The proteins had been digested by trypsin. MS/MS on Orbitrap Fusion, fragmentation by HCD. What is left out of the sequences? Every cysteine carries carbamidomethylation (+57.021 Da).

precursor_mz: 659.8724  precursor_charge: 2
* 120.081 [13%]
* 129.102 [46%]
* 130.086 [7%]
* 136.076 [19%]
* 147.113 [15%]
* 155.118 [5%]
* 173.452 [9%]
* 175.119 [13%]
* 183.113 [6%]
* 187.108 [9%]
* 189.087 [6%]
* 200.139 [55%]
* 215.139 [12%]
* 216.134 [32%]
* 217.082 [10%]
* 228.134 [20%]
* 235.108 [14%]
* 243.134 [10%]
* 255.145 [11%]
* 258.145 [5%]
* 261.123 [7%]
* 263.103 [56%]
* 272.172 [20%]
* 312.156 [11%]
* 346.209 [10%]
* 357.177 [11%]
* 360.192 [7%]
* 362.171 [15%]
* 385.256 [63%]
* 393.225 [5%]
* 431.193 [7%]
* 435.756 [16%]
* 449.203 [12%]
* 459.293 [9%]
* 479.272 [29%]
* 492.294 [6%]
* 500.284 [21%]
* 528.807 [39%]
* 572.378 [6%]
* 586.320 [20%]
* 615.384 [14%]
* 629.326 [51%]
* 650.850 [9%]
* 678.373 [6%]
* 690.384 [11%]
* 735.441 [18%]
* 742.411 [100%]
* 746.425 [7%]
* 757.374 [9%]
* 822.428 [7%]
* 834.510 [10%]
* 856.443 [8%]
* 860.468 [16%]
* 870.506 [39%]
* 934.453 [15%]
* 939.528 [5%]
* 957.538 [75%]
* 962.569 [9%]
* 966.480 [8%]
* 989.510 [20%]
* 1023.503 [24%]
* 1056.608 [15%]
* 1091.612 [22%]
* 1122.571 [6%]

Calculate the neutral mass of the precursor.
The neutral mass is 1317.730 Da, from (m/z − 1.00728) × 2.

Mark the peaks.
| m/z | ion |
|---|---|
| 147.113 | y1 +K |
| 346.209 | y3 +AQ |
| 459.293 | y4 +L |
| 572.378 | y5 +L |
| 735.441 | y6 +Y |
| 834.510 | y7 +V |
| 962.569 | y8 +Q |
| 1091.612 | y9 +E |
| 228.134 | b2 +NI |
| 357.177 | b3 +E |
| 129.102 | y1-18 |
| 130.086 | y1-17 |
| 258.145 | y2-17 |
| 200.139 | a2 |
| 136.076 | imm(Y) |

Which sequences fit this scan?
NIEQVYLLAQK [0.99]

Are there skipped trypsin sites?
There are none.